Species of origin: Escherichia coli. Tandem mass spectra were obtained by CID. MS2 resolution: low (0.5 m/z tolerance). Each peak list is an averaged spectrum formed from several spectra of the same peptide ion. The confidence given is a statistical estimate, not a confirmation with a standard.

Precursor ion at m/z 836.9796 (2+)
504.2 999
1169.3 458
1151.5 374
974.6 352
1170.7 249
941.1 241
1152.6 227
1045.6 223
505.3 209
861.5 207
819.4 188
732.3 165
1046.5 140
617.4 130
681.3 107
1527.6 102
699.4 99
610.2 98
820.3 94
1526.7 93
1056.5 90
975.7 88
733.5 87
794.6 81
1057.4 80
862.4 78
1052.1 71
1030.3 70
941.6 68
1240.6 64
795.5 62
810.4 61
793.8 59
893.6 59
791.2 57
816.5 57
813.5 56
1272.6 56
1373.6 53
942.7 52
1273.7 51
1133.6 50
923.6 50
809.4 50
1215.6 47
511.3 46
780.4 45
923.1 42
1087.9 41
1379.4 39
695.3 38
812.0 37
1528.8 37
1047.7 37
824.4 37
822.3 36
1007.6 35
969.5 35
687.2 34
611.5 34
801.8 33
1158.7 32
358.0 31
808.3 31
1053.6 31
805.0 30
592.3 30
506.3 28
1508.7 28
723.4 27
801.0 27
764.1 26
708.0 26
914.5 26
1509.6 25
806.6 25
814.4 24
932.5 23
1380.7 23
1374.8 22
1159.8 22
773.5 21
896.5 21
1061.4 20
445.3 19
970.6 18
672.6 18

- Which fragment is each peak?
  504.2	y4
505.3	y4 13C
610.2	b7-H2O
617.4	y5
681.3	b8-H2O
699.4	b8
732.3	y6
794.6	b9-H2O
861.5	y7
862.4	y7 13C
923.6	b10-H2O
941.6	b10
942.7	b10 13C
974.6	y8
975.7	y8 13C
1045.6	y9
1046.5	y9 13C
1056.5	b11
1151.5	b12-H2O
1152.6	b12-H2O 13C
1158.7	y10
1159.8	y10 13C
1169.3	b12
1215.6	y11
1272.6	y12
1273.7	y12 13C
1373.6	y13
1508.7	b15-H2O
1509.6	b15-H2O 13C
1526.7	b15
1527.6	b15 13C

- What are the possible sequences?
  {"VTVTGGLALEDLPLFK": "confident, 99%"}

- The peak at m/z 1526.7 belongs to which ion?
  m/z 1526.7 corresponds to b15, i.e. the first 15 residues (VTVTGGLALEDLPLF), charge 1+.

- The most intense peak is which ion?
  For m/z 504.2, the assignment is y4: the last 4 residues (PLFK), charge 1+.

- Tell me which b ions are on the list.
  b8, b10, b11, b12 and b15.

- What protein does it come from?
  3-keto-L-gulonate-6-phosphate decarboxylase UlaD (ulaD, P39304), residues 166 to 181.